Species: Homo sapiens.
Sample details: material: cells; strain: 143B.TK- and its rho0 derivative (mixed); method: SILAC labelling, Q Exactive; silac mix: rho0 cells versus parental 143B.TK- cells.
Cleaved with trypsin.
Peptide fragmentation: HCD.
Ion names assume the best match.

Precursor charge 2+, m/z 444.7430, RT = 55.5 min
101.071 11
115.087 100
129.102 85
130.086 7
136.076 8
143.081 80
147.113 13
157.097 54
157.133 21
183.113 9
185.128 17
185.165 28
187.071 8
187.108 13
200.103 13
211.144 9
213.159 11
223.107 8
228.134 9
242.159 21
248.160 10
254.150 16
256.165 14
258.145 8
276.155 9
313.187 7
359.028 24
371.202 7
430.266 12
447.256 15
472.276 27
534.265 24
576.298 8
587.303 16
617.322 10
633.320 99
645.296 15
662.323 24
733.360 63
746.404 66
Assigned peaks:
| m/z | ion |
|---|---|
| 101.071 | Q immonium |
| 115.087 | a1 |
| 129.102 | y1-H2O |
| 130.086 | y1-NH3 |
| 143.081 | b1 |
| 147.113 | y1 |
| 187.071 | internal GE |
| 200.103 | internal AQ |
| 248.160 | y2 |
| 256.165 | b2 |
| 313.187 | b3 |
| 447.256 | y4 |
| 576.298 | y5 |
| 633.320 | y6 |
| 746.404 | y7 |
First choice: (carb)-VLGEAQTK
Match confidence: confident
Elemental formula: C37H65N11O14
Precursor error: +0.2 ppm
Backbone bonds with an ion: 6 of 7
Protein: Myb-binding protein 1A (MYBBP1A, Q9BQG0)
Position in protein: 1069-1076
Protein's organism: Homo sapiens